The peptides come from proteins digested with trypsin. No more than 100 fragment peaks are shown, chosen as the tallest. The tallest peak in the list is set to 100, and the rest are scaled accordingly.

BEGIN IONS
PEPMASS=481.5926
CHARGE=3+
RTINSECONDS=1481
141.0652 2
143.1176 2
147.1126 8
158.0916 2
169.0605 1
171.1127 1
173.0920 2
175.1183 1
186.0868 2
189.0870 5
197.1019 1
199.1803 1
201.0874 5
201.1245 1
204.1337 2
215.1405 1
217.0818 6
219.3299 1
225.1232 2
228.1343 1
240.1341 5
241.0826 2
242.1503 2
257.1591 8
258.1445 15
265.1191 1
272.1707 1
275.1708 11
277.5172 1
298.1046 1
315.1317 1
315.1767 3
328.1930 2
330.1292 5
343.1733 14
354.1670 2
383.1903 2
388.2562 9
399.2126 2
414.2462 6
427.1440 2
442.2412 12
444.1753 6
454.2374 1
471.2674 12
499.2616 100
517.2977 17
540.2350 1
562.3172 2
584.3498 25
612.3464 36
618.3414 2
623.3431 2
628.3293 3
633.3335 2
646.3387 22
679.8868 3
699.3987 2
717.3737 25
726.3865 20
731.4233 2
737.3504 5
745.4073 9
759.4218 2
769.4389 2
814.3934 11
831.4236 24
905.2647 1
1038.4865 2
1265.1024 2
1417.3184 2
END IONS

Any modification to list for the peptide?
No reportable modification.

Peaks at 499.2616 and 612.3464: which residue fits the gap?
The gap comes to 113.0848. The residue that fits is leucine or isoleucine (L/I), residue mass 113.0841.

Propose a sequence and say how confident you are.
  RGEVGLNAEEIQK (prob. 99%)

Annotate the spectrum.
143.1176 -> int(GL-CO), 147.1126 -> y1, 158.0916 -> int(NA-CO), 171.1127 -> int(GL), 173.0920 -> int(AE-CO), 186.0868 -> int(NA), 197.1019 -> b2-NH3, 201.0874 -> int(AE), 228.1343 -> int(LN), 242.1503 -> int(IQ), 257.1591 -> y2-H2O, 258.1445 -> y2-NH3, 275.1708 -> y2, 315.1317 -> int(NAE), 315.1767 -> a3, 330.1292 -> int(AEE), 343.1733 -> b3, 388.2562 -> y3, 399.2126 -> b8²⁺, 414.2462 -> a4, 442.2412 -> b4, 444.1753 -> int(NAEE), 471.2674 -> a5, 499.2616 -> b5, 517.2977 -> y4, 584.3498 -> a6, 612.3464 -> b6, 628.3293 -> y5-H2O, 646.3387 -> y5, 717.3737 -> y6, 726.3865 -> b7, 814.3934 -> y7-NH3, 831.4236 -> y7, 1038.4865 -> b10-NH3

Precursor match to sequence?
Theoretical m/z 481.5914; mass error +2.4 ppm.

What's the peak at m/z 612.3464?
The ion at m/z 612.3464 is b6, corresponding to the first 6 residues (RGEVGL), charge 1+.

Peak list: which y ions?
y1, y2, y3, y4, y5, y6 and y7.